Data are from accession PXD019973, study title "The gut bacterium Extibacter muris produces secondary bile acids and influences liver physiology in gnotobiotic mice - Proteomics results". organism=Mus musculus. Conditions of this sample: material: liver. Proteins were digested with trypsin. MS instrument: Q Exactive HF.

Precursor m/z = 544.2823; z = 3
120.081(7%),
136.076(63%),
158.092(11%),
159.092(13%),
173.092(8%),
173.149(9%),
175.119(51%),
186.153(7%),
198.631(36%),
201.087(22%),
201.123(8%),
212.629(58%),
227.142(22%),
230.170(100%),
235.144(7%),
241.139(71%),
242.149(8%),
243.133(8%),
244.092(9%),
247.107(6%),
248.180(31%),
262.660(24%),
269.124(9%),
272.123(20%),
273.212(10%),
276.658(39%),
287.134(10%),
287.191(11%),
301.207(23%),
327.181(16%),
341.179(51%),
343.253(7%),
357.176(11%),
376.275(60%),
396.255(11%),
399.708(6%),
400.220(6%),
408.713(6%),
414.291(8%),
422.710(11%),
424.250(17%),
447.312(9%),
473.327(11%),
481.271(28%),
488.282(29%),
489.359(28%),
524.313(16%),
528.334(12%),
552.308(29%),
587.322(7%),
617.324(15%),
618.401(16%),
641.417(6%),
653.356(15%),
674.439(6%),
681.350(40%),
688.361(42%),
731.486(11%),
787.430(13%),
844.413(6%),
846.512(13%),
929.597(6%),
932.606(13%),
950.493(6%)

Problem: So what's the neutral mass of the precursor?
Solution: The value is 1629.825 Da, the product of (m/z − 1.00728) and 3.

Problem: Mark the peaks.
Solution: 175.119: y1+, 488.282: y4+, 617.324: y5+, 688.361: y6+, 787.430: y7+, 950.493: y8+, 287.191: b1+, 424.250: b2+, 212.629: b2++, 481.271: b3+, 241.139: b3++, 552.308: b4+, 276.658: b4++, 681.350: b5+, 341.179: b5++, 844.413: b6+, 422.710: b6++, 158.092: y1-NH3+, 287.134: y2-NH3+, 400.220: y3-NH3+, 396.255: a2+, 524.313: a4+, 653.356: a5+, 173.092: int AE-CO, 201.087: int AE, 243.133: int LE, 272.123: int AEA, 136.076: immonium Y, 230.170: whole tag

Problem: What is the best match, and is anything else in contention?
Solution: (tmt)-GHGAEYVAEALER - 0.99

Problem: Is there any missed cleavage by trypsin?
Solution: No site was missed.

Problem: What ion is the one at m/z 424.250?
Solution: Ion: b2+. m/z: 424.250. Corresponds to the first 2 residues (GH), charge 1+.

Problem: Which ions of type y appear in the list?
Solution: y1, y4, y5, y6, y7 and y8.

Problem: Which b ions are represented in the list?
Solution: b1, b2, b3, b4, b5 and b6.